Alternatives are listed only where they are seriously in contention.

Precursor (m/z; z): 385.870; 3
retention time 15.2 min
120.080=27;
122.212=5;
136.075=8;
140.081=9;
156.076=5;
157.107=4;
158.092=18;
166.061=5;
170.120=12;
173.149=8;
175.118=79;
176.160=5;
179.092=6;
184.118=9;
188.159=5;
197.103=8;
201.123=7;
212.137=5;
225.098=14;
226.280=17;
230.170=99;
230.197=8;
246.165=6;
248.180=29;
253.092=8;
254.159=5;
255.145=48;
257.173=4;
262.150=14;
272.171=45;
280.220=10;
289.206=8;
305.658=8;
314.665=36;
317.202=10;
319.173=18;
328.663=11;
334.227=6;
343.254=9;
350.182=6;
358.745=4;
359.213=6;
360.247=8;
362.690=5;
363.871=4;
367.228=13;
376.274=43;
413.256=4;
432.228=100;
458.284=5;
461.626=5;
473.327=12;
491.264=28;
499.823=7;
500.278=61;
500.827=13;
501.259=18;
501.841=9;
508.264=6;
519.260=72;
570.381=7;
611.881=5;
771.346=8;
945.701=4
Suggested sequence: [TMT6plex]-SDSHDIPR
Reliability: 0.99
Runners-up: none
Monoisotopic mass: 1154.5883 Da
Cleavages seen: 7 of 7
Protein: Heme A synthase COX15 (COX15, Q7KZN9)
Protein positions: 210-217
Taxon: Homo sapiens
Measured neutral mass: 1154.588 Da
Order taken from the database: none
Annotated peaks:
ion	m/z
y1-H2O	157.11
y1-NH3	158.09
y1	175.12
int. SH-CO	197.10
int. SH	225.10
cleaved tag	230.17
int. HD	253.09
y2-H2O	254.16
y2-NH3	255.15
y2	272.17
a1	289.21
b1	317.20
y5++	319.17
b4++	328.66
y6++	362.69
b2	432.23
a3	491.26
y4	500.28
b3	519.26
b5	771.35

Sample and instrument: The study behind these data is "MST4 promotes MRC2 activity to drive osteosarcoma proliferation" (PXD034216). Species sampled: Homo sapiens. Recorded for this sample: strain: SaOS-2; material: osteosarcoma cells; tmt mix: MST4 overexpression and empty vector control, three replicates each. The digesting enzyme was trypsin. Note that the data were acquired on Orbitrap Fusion with HCD fragmentation.